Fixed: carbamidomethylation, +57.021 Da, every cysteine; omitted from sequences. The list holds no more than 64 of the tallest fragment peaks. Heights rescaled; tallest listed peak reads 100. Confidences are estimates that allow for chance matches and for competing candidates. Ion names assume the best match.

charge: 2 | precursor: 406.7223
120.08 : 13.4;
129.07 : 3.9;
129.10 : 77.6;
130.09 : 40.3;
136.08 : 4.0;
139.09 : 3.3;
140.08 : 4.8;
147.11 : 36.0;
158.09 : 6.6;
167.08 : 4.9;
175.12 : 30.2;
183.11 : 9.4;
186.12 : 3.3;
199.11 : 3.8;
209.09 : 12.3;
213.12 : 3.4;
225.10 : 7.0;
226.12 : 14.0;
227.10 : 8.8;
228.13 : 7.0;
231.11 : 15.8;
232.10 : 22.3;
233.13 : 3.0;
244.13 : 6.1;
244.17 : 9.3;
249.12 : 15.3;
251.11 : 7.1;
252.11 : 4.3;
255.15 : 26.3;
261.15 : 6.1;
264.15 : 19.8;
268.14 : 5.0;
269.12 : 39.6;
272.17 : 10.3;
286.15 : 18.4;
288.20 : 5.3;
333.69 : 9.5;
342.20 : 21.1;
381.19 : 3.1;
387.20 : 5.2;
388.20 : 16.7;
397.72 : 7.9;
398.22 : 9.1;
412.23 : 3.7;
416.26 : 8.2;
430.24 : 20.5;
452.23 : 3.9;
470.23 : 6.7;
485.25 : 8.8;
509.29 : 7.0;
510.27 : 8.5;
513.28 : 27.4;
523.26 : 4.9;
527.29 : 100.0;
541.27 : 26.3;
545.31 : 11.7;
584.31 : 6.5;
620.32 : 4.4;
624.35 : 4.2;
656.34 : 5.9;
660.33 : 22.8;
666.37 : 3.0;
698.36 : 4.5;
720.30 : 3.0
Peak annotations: 158.09 (y1-NH3) | 175.12 (y1) | 255.15 (y2-NH3) | 264.15 (y5++) | 268.14 (b2-H2O) | 269.12 (b2-NH3) | 272.17 (y2) | 286.15 (b2) | 333.69 (y6-NH3++) | 342.20 (y6++) | 397.72 (p-H2O++) | 398.22 (p-NH3++) | 412.23 (y4-H2O) | 430.24 (y4) | 452.23 (b4-H2O) | 470.23 (b4) | 509.29 (y5-H2O) | 510.27 (y5-NH3) | 513.28 (a5) | 523.26 (b5-H2O) | 527.29 (y5) | 541.27 (b5) | 620.32 (b6-H2O) | 666.37 (y6-NH3)
Sequence: ERPSAPR
Match probability: 99%
Modifications: none
Elemental formula: C33H57N13O11
Theoretical neutral mass: 811.4300 Da
Precursor mass error: -0.0 ppm
Protein: NF-kappa-B-activating protein (NKAP, Q8N5F7)
Location: 82-88
Order not shown by the fragments: none

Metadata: The material is from Homo sapiens. The digesting enzyme was trypsin. The measurements used Orbitrap Fusion as the mass spectrometer and HCD for fragmentation.